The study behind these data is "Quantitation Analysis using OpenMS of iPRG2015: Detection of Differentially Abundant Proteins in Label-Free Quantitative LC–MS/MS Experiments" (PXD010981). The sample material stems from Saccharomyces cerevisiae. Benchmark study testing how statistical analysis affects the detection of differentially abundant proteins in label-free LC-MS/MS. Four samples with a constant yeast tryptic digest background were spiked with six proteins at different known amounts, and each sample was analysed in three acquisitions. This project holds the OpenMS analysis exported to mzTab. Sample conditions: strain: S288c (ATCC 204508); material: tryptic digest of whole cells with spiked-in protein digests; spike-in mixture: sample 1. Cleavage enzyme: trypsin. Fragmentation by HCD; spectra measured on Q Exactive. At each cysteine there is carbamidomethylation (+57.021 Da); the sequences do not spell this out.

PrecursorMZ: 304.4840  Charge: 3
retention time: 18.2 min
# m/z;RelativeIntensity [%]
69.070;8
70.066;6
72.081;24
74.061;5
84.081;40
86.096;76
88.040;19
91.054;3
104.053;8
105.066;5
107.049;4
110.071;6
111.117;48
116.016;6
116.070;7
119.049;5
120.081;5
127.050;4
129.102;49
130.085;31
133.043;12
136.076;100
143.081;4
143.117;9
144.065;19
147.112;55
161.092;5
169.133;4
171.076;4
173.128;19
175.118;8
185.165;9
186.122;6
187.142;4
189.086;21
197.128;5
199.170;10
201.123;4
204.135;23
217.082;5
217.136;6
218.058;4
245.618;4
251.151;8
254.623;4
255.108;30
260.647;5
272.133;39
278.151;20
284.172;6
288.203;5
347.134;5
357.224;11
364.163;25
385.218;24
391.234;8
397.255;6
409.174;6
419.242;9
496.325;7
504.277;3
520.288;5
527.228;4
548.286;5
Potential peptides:
#1 DRLYCGK: confident, 99%
PTMs: only the fixed ones; Chemical formula: C38H62N12O12S; Theoretical neutral mass: 910.4331 Da; Intensity explained: 61%; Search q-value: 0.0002; From protein: Ubiquitin-ribosomal protein eS31 fusion protein (RPS31, P05759); Organism: Saccharomyces cerevisiae; Order taken from the database: D1-R2
Fragment ions:
- y1, 147.112
- y1²⁺, 74.061
- y2, 204.135
- y3, 364.163
- y4, 527.228
- b2, 272.133
- b3, 385.218
- b4, 548.286
- y1-H2O, 129.102
- y1-NH3, 130.085
- y2-H2O, 186.122
- y3-NH3, 347.134
- b2-NH3, 255.108
- a1, 88.040
- a3, 357.224
- a4, 520.288
- int CG, 218.058
- K-NH3 immonium, 84.081
- L/I immonium, 86.096
- C(cam) immonium, 133.043
- Y immonium, 136.076